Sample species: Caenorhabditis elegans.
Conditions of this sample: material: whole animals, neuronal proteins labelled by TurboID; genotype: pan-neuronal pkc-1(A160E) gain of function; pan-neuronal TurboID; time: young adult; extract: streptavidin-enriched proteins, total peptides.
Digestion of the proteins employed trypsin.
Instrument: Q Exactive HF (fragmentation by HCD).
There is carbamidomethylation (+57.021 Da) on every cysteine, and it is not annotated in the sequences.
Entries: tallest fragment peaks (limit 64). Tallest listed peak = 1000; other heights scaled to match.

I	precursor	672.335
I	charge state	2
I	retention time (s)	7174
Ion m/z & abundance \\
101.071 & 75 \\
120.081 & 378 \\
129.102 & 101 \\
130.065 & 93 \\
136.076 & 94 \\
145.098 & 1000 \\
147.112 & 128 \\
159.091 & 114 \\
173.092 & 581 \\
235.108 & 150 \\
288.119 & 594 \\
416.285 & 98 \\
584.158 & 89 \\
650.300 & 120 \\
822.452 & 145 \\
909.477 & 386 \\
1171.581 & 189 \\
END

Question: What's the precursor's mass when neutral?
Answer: The expression (m/z − 1.00728) × 2 evaluates to 1342.655 Da.

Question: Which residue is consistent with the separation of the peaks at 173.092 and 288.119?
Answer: The residue mass of aspartate (D) is 115.027, which matches the gap of 115.027.

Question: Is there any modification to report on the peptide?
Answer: No reportable modification.

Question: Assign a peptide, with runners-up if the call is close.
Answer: TADFSGYWGVLK
Certainty: high

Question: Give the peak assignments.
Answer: {"147.112": "y1 +K", "416.285": "y4 +GVL", "822.452": "y7 +GYW", "909.477": "y8 +S", "1171.581": "y10 +DF", "173.092": "b2 +TA", "288.119": "b3 +D", "129.102": "y1-H2O", "145.098": "a2", "235.108": "int. FS", "120.081": "F immonium", "136.076": "Y immonium", "159.091": "W immonium"}

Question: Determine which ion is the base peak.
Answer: The peak at m/z 145.098 is the ion a2, which here means the first 2 residues (TA), charge 1+, minus CO.

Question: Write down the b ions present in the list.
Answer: b2 and b3.

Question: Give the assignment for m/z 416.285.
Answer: Ion: y4. m/z: 416.285. Corresponds to the last 4 residues (GVLK), charge 1+.

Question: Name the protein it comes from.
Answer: LEM protein 2 (lem-2, Q9XTB5), residues 354 to 365.